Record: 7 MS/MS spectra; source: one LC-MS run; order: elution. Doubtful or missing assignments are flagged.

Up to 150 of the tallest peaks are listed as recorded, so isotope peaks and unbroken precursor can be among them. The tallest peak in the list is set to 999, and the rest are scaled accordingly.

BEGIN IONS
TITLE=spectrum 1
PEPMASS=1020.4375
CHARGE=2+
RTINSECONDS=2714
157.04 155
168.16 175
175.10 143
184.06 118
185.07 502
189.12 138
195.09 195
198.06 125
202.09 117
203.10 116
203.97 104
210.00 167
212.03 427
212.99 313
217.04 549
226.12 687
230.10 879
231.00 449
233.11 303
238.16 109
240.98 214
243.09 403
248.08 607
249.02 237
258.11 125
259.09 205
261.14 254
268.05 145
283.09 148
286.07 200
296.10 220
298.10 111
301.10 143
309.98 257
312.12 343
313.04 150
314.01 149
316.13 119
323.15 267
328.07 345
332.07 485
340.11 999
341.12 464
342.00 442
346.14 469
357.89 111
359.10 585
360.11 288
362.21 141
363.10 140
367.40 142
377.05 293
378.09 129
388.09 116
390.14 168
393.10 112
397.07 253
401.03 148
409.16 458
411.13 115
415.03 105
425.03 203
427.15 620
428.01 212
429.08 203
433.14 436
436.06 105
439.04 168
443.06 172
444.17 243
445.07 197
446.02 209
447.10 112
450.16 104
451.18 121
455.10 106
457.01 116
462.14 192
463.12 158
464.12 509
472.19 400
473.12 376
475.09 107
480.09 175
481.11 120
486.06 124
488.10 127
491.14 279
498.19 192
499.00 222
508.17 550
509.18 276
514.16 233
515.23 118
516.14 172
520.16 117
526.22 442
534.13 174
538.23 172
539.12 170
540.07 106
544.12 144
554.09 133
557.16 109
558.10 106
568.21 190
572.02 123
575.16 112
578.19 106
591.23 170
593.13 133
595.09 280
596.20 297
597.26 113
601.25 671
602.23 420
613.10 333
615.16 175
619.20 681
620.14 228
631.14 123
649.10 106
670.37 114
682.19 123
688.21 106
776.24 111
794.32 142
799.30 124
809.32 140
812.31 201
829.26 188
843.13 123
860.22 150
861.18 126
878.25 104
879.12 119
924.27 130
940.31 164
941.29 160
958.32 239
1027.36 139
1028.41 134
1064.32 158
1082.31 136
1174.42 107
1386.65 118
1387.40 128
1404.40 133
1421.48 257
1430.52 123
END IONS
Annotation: 248.08 y(2) +DN, 464.12 y(4) +TD, 593.13 y(5) +E, 809.32 y(7) +SE, 1082.31 y(10) +SVS, 1421.48 y(13) +PQN, 230.10 b(2) +QT, 377.05 b(3) +F, 619.20 b(5) +LE, 958.32 b(8) +PQN, 212.03 b(2)-H2O, 359.10 b(3)-H2O, 472.19 b(4)-H2O, 601.25 b(5)-H2O, 1027.36 b(9)-H2O, 202.09 a(2), 591.23 a(5), 620.14 b(5) 13C
Interpretation: QTFLEPQNSVSSEETDDN
Probability: 99%
Other contenders: none

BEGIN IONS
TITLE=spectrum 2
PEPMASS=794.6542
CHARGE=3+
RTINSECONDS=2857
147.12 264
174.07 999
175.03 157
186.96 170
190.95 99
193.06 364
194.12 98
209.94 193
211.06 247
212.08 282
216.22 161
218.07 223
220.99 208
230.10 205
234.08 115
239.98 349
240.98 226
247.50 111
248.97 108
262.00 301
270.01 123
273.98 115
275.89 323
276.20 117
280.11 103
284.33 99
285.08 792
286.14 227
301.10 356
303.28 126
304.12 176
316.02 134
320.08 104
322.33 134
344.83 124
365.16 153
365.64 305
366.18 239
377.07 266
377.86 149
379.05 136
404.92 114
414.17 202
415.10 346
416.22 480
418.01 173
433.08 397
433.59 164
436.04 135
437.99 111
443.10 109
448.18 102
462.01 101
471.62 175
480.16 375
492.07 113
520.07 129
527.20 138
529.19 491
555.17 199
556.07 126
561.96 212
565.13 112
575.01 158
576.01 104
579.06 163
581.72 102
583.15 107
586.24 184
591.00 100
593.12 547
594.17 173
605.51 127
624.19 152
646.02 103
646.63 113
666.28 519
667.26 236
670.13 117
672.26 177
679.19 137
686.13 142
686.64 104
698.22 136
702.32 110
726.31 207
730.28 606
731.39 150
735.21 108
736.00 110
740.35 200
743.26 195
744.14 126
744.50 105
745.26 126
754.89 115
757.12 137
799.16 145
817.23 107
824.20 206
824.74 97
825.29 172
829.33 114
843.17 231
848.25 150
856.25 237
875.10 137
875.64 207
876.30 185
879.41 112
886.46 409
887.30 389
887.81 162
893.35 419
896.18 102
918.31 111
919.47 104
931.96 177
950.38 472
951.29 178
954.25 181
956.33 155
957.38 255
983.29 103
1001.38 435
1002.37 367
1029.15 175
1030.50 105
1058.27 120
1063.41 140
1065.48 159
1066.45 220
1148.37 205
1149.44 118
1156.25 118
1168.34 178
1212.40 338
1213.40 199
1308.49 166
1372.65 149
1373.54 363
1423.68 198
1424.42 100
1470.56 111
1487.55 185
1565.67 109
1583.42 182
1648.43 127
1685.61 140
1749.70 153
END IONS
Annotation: 147.12 y(1) +K, 218.07 y(2) +A, 365.16 y(3) +M[Oxidation], 480.16 y(4) +D, 593.12 y(5) +L, 730.28 y(6) +H, 365.64 y(6) 2+, 893.35 y(7) +Y, 950.38 y(8) +G, 1065.48 y(9) +D, 1212.40 y(10) +F, 686.64 y(11) 2+ +C[Carbamidomethyl], 1487.55 y(12) +D, 824.20 y(13) 2+ +C[Carbamidomethyl], 956.33 y(15) 2+ +YT, 285.08 b(2) +[Carbamidomethyl]-VQ, 414.17 b(3) +E, 745.26 b(12) 2+, 876.30 y(7)-NH3, 886.46 b(14)-H2O 2+, 735.21 b(6) or y(12)-H2O 2+, 594.17 y(5) 13C, 731.39 y(6) 13C, 951.29 y(8) 13C, 1213.40 y(10) 13C
Interpretation: [Carbamidomethyl]-VQEGYTC[Carbamidomethyl]DC[Carbamidomethyl]FDGYHLDM[Oxidation]AK
Probability: 75%
Other contenders: none

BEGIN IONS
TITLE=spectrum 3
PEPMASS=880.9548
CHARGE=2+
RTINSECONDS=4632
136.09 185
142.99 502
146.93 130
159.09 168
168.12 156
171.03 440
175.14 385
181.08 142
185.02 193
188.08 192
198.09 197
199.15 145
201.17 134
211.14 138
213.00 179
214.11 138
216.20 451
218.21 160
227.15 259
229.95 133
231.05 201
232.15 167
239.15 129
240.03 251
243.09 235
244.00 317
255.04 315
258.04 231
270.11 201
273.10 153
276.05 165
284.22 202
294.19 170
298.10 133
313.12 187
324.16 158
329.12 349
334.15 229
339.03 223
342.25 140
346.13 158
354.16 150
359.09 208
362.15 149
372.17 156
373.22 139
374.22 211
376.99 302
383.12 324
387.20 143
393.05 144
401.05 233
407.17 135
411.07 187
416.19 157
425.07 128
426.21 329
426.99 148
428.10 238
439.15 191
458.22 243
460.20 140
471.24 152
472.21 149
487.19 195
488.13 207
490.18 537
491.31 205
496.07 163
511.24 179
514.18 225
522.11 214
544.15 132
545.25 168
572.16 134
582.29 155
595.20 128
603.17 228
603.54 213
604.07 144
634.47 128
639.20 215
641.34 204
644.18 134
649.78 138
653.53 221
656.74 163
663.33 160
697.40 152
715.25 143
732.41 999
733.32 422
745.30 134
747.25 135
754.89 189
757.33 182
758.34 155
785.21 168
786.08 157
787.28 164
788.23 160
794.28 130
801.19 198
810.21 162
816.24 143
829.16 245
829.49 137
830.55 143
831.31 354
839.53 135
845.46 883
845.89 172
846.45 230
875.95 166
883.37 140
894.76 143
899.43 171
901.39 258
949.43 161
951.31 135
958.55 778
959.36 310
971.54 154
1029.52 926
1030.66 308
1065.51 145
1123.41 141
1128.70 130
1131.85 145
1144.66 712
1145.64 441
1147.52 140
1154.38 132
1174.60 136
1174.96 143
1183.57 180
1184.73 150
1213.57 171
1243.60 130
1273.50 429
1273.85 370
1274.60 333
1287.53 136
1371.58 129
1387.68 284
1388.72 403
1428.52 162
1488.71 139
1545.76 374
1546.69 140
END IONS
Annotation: 175.14 y(1) +R, 276.05 y(2) +T, 376.99 y(3) +T, 490.18 y(4) +L, 603.17 y(5) +I, 845.46 y(7) +IE, 958.55 y(8) +L, 1029.52 y(9) +A, 1144.66 y(10) +D, 1273.50 y(11) +E, 1387.68 y(12) +N, 1488.71 y(13) +T, 1545.76 y(14) +G, 216.20 b(2) +[Carbamidomethyl]-GT, 273.10 b(3) +G, 374.22 b(4) +T, 488.13 b(5) +N, 198.09 b(2)-H2O, 255.04 b(3)-H2O, 471.24 b(5)-NH3, 715.25 b(7)-NH3, 785.21 b(8)-H2O, 899.43 b(9)-NH3, 188.08 a(2), 346.13 a(4), 460.20 a(5), 732.41 y(6) or b(7), 491.31 y(4) 13C, 959.36 y(8) 13C, 1030.66 y(9) 13C, 1145.64 y(10) 13C, 1546.69 y(14) 13C
Interpretation: [Carbamidomethyl]-GTGTNEDALIEILTTR
Probability: 60%
Other contenders: none

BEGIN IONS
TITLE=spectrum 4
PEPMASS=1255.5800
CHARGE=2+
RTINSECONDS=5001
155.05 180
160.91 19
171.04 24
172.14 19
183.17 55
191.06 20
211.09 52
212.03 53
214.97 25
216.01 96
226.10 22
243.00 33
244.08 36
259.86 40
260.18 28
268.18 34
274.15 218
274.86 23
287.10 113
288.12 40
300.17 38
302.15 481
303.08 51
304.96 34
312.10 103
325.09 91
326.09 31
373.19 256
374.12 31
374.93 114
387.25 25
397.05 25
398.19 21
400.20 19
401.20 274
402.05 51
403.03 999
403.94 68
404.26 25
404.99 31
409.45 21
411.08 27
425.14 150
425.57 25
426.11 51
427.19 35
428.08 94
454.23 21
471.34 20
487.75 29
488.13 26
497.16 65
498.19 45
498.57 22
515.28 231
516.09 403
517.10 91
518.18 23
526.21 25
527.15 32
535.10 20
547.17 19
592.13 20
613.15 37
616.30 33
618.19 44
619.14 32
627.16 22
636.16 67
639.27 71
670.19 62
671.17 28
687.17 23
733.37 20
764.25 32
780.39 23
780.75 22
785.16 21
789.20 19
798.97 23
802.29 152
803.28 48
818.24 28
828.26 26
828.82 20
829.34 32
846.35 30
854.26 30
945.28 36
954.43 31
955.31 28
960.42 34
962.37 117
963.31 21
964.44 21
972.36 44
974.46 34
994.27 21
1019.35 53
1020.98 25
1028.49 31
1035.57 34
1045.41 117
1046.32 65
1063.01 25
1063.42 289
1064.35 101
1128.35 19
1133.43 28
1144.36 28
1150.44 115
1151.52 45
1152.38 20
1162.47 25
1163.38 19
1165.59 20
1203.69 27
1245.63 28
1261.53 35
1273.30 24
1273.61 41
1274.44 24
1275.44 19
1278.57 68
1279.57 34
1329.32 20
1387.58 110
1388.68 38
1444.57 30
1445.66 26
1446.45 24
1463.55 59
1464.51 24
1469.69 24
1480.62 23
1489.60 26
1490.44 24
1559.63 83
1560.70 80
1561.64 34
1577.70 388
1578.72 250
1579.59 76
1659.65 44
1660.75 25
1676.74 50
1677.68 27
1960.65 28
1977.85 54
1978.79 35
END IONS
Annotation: 191.06 y(2) +TA, 515.28 y(5) +PLN, 616.30 y(6) +T, 1150.44 y(10), 1278.57 y(11) +K, 1480.62 y(13) +SD, 1577.70 y(14) +P, 1676.74 y(15) +V, 260.18 b(2) +C[Carbamidomethyl]V, 687.17 b(6), 287.10 y(3)-H2O, 400.20 y(4)-H2O, 401.20 y(4)-NH3, 497.16 y(5)-H2O, 1133.43 y(10)-NH3, 1261.53 y(11)-NH3, 1559.63 y(14)-H2O, 1151.52 y(10) 13C, 1279.57 y(11) 13C, 1560.70 y(14)-H2O 13C, 1578.72 y(14) 13C, 1677.68 y(15) 13C
Interpretation: C[Carbamidomethyl]VC[Carbamidomethyl]LPGFVPSDKPNYC[Carbamidomethyl]TPLNTA
Probability: 90%
Other contenders: none

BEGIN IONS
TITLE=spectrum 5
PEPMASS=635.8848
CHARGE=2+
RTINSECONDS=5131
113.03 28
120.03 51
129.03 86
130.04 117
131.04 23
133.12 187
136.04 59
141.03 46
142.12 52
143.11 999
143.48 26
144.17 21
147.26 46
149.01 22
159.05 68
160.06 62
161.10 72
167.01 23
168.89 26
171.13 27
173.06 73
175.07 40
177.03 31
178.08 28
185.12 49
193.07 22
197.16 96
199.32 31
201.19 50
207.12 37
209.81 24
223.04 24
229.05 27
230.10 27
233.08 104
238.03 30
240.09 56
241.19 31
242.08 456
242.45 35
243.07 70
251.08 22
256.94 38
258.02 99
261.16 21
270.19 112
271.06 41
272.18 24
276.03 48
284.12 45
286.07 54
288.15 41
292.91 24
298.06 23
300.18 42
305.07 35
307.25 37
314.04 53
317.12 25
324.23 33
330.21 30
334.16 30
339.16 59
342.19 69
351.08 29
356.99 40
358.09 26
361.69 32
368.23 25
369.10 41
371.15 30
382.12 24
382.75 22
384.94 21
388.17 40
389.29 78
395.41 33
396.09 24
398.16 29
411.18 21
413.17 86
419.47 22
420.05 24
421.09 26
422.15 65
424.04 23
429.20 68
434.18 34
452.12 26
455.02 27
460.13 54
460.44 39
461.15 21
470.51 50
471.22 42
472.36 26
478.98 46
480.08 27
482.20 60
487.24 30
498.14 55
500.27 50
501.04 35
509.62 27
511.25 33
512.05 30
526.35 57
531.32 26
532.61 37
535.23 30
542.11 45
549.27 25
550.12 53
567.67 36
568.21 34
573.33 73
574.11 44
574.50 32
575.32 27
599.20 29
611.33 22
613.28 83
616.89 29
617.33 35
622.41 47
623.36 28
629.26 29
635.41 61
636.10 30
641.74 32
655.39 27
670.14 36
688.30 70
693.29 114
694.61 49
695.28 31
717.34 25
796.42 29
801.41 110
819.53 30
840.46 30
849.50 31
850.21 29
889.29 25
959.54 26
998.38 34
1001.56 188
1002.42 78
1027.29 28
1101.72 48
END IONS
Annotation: 389.29 y(3) +LEK, 573.33 y(5) +LA, 801.41 y(7) +LD, 1001.56 y(9) +SL, 171.13 b(1) +[Carbamidomethyl]-L, 270.19 b(2) +V, 129.03 y(1)-H2O, 130.04 y(1)-NH3, 339.16 b(3)-H2O, 143.11 a(1), 242.08 a(2), 1002.42 y(9) 13C
Interpretation: [Carbamidomethyl]-LVSLLDLALEK
Probability: 70%
Other contenders: none

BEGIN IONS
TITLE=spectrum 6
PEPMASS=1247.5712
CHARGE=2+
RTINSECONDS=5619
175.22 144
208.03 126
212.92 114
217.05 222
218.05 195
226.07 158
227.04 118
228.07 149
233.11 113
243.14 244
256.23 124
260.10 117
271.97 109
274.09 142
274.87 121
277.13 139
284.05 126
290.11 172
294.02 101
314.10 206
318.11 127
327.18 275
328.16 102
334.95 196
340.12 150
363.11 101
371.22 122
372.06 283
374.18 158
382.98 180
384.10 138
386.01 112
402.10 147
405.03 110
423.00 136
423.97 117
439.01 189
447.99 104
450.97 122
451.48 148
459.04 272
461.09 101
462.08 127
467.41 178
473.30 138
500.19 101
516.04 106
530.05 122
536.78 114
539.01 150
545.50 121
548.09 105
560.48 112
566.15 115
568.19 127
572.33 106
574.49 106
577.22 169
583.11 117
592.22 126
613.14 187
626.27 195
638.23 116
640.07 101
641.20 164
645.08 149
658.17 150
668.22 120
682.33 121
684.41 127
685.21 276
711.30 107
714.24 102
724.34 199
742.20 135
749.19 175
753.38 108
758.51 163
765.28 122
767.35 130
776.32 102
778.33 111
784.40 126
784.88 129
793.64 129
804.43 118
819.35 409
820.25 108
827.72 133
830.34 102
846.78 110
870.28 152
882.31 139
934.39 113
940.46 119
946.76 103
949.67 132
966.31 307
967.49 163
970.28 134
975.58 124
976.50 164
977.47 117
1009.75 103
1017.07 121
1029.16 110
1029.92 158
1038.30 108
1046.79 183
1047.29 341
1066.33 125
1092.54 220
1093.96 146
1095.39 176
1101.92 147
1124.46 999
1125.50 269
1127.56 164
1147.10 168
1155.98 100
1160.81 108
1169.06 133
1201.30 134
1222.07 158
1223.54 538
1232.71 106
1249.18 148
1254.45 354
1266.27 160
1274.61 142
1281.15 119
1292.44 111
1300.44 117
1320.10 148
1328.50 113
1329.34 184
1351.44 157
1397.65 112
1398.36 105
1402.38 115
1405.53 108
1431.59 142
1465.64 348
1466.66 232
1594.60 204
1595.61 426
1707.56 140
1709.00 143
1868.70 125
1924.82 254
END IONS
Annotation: 334.95 y(2) +C[Carbamidomethyl]R, 577.22 y(4) +EI, 819.35 y(6) +LE, 966.31 y(7) +F, 1124.46 y(9) +SA, 1223.54 y(10) +V, 1465.64 y(12) +NQ, 1594.60 y(13) +E, 934.39 y(15) 2+ +C[Carbamidomethyl]L, 1924.82 y(16) +G, 1047.29 y(18) 2+ +PA, 274.09 b(3) +GSE, 402.10 b(4) +Q, 882.31 b(9)-H2O, 1254.45 b(12)-NH3, 820.25 y(6) 13C, 967.49 y(7) 13C, 1125.50 y(9) 13C, 1466.66 y(12) 13C
Interpretation: GSEQPAGC[Carbamidomethyl]LENQVSAFLEEIC[Carbamidomethyl]R
Probability: 99%
Other contenders: none

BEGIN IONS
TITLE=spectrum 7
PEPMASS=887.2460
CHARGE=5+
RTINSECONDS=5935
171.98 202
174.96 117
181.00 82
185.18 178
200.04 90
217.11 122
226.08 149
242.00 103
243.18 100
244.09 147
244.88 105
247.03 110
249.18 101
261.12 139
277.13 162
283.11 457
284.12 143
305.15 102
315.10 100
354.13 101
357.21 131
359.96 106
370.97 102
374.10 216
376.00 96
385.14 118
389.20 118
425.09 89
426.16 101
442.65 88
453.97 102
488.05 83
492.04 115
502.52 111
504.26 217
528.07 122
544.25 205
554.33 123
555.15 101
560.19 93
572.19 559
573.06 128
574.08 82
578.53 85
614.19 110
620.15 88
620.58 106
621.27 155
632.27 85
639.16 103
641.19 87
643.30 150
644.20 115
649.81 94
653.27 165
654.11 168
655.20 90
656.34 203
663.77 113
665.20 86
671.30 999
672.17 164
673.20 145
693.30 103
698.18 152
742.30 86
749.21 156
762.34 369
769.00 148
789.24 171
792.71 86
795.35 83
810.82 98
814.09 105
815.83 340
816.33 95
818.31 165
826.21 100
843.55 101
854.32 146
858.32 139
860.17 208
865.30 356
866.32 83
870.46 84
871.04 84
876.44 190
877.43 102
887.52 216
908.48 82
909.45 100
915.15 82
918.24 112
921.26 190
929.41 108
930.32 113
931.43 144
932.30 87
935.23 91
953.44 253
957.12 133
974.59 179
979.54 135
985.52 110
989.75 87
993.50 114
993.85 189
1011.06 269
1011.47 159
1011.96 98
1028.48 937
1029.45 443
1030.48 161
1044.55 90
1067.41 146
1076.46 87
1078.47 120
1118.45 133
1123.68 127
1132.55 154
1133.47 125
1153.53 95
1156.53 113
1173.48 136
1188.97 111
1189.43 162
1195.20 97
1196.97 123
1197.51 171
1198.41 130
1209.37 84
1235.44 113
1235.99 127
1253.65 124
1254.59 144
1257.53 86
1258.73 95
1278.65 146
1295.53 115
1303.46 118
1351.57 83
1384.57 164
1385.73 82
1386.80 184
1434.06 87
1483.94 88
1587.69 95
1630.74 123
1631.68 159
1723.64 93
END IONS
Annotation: 818.31 y(6), 931.43 y(7) +I, 1028.48 y(8) +P, 1156.53 y(9) +K, 1384.57 y(11) +NN, 1630.74 y(13) +FV, 815.83 y(13) 2+, 865.30 y(14) 2+ +V, 1132.55 y(18) 2+, 354.13 b(3) +HTD, 425.09 b(4) +A, 572.19 b(5) +F, 671.30 b(6) +V, 953.44 b(9) +PGQ, 1197.51 b(11) +PF, 663.77 b(12) 2+ +E, 653.27 b(6)-H2O, 1253.65 y(20) 2+ or y(10)-NH3, 573.06 b(5) 13C, 672.17 b(6) 13C, 932.30 y(7) 13C, 1029.45 y(8) 13C, 1198.41 b(11) 13C, 1385.73 y(11) 13C
Interpretation: HTDAFVPGQPFELQFLVLENEYQVFVNNKPIC[Carbamidomethyl]QFAHR
Probability: 99%
Other contenders: none

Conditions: Protease for the digest: trypsin. Peptides were fragmented with HCD. The fragment scans are low resolution (about ±0.5 m/z).